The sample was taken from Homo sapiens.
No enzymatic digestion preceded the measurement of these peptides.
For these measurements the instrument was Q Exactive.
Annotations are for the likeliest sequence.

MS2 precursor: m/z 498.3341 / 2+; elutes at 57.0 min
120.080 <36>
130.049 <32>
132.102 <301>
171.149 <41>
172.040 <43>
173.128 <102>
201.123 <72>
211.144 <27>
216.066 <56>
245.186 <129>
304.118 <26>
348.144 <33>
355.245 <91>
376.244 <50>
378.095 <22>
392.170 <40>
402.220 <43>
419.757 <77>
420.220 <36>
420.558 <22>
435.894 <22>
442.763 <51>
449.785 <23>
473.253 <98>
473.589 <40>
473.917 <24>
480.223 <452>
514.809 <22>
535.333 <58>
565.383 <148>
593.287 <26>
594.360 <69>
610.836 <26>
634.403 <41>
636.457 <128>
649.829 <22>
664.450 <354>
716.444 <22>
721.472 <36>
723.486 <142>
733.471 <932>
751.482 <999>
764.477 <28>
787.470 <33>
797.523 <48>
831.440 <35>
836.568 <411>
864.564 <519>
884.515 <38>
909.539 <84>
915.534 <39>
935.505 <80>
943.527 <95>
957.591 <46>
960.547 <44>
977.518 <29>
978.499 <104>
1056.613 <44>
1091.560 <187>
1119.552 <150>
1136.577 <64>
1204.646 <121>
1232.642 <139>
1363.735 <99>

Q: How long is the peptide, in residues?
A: Length: 9 residues.

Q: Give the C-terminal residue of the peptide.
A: That is leucine or isoleucine (L/I).

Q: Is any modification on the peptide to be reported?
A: No reportable modification.

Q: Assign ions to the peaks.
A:
* 132.102 = y1 +L
* 245.186 = y2 +L
* 797.523 = y7
* 355.245 = b3 +VVR
* 565.383 = b5 +PL
* 664.450 = b6 +V
* 751.482 = b7 +S
* 376.244 = b7 2+
* 864.564 = b8 +L
* 733.471 = b7-H2O
* 171.149 = a2
* 636.457 = a6
* 723.486 = a7
* 836.568 = a8
* 173.128 = int(SL-CO)
* 201.123 = int(SL)
* 211.144 = int(PL)

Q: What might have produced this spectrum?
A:
* VVRPLVSLL [confident]

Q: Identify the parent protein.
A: Protein unc-45 homolog A (UNC45A, Q9H3U1), residues 733 to 741.

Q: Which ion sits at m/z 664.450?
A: The ion b6 gives the peak at m/z 664.450; it corresponds to the first 6 residues (VVRPLV), charge 1+.

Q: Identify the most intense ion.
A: Peak at m/z 751.482, assigned b7: the first 7 residues (VVRPLVS), charge 1+.

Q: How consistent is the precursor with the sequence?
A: The theoretical value, m/z 498.3342, yields a relative error of -0.3 ppm.